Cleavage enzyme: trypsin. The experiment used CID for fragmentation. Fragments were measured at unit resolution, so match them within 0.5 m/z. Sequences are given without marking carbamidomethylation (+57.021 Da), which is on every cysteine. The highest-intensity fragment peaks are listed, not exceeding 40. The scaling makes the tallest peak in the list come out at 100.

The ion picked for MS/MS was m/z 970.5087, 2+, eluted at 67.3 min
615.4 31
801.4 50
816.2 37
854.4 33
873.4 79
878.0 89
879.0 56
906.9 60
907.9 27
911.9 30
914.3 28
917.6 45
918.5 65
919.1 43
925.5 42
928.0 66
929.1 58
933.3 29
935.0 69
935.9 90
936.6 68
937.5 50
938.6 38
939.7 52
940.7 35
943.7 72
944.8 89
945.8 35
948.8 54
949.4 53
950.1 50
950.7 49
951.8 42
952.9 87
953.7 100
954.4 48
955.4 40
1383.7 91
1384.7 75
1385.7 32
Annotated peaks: 615.4 (y5), 801.4 (y7), 914.3 (y8), 935.0 (y18²⁺), 1383.7 (y13), 1384.7 (y13 iso1)
Top hit: ALN[+0.9840]AADPGSDLLSVQALQR (55%) / something else (45%)